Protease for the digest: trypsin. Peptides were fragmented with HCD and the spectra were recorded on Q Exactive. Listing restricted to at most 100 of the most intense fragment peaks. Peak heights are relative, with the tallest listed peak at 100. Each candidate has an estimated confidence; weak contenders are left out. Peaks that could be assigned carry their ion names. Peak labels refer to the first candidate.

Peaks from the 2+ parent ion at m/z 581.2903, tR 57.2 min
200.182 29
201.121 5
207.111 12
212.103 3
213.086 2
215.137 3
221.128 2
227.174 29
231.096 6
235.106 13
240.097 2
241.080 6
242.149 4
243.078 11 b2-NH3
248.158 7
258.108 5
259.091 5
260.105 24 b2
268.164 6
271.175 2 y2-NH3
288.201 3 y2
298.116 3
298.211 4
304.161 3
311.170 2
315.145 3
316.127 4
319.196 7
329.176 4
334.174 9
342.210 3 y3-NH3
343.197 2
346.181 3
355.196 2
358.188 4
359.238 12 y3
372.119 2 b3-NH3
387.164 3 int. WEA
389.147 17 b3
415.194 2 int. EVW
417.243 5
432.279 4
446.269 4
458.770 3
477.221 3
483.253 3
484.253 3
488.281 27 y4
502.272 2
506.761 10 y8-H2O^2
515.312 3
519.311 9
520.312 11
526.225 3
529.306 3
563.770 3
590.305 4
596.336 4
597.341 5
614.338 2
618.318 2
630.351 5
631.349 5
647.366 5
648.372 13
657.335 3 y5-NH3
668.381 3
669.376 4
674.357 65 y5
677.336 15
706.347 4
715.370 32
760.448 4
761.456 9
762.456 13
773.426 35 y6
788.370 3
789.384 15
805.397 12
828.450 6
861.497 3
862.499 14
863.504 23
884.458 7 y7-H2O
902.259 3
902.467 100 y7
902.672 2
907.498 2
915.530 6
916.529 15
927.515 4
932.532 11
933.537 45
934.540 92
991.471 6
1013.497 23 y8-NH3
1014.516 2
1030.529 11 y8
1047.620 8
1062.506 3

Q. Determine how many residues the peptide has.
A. 9 residues.

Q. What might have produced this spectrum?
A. MQEVWEAIR - secure, 99%

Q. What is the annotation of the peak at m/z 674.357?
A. That peak, m/z 674.357, is y5: the last 5 residues (WEAIR), charge 1+.

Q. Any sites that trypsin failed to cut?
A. Count: 0.